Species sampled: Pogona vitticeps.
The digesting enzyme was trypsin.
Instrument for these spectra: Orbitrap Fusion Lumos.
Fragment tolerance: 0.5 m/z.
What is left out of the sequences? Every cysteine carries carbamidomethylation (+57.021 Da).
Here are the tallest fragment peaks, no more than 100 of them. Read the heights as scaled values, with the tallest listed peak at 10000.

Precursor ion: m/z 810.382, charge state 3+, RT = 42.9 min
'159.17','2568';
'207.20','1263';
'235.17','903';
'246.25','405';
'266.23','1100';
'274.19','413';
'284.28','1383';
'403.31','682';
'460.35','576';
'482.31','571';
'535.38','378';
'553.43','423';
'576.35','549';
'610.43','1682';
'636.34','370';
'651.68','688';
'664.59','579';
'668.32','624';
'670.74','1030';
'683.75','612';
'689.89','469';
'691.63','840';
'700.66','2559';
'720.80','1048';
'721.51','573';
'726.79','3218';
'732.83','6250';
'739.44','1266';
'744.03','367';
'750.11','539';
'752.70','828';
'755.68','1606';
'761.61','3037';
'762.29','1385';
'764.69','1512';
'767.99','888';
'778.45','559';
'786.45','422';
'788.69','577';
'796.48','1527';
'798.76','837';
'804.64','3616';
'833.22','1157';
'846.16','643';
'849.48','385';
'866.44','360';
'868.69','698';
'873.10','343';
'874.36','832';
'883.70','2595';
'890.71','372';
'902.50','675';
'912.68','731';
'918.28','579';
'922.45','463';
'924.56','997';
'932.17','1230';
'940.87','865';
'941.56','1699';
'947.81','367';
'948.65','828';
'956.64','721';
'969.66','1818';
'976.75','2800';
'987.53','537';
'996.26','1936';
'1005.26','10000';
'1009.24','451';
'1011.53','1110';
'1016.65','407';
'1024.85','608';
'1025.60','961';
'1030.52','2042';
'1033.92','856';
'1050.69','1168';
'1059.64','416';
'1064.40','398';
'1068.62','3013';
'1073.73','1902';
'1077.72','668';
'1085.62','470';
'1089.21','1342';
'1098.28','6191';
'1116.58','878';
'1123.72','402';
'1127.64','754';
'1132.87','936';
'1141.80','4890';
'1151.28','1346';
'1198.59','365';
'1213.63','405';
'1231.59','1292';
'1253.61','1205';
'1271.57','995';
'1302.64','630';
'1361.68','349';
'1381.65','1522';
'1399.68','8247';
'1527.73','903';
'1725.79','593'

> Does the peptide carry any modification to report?
No, none.

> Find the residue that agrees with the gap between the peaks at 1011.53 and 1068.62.
A gap of 57.09 fits glycine (G), residue mass 57.02.

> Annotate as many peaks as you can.
284.28 -> y2 +HK; 576.35 -> y4 +YE; 739.44 -> y5 +Y; 924.56 -> y7 +GK; 1011.53 -> y8 +S; 1068.62 -> y9 +G; 1231.59 -> y10 +Y; 1302.64 -> y11 +A; 1399.68 -> y12 +P; 700.66 -> y12(2+); 1527.73 -> y13 +K; 764.69 -> y13(2+); 833.22 -> y14(2+) +H; 883.70 -> y15(2+) +T; 976.75 -> y17(2+) +GE; 1005.26 -> y18(2+) +G; 670.74 -> y18(3+); 1098.28 -> y19(2+) +W; 732.83 -> y19(3+); 1141.80 -> y20(2+) +S; 761.61 -> y20(3+); 235.17 -> b2 +FS; 535.38 -> b5 +WGG; 902.50 -> b8 +ETH; 1030.52 -> b9 +K; 1127.64 -> b10 +P; 1198.59 -> b11 +A; 1361.68 -> b12 +Y; 846.16 -> b16(2+); 1009.24 -> b18(2+) +YY; 1073.73 -> b19(2+) +E; 266.23 -> y2-H2O; 721.51 -> y5-H2O; 849.48 -> y6-H2O; 1050.69 -> y9-H2O; 1213.63 -> y10-H2O; 691.63 -> y12-H2O(2+); 996.26 -> y18-H2O(2+); 1089.21 -> y19-H2O(2+); 403.31 -> b3-H2O; 460.35 -> b4-H2O; 636.34 -> a6; 207.20 -> a2 or y3(2+); 874.36 -> a8 or y15-H2O(2+); 804.64 -> precursor-H2O(3+); 159.17 -> imm. W

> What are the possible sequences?
FSWGGETHKPAYGSGKYYEHK
Chance of being right: 0.99
Alternatives: none

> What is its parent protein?
Myelin basic protein (MBP, A0ABM5GB13), residues 307 to 327.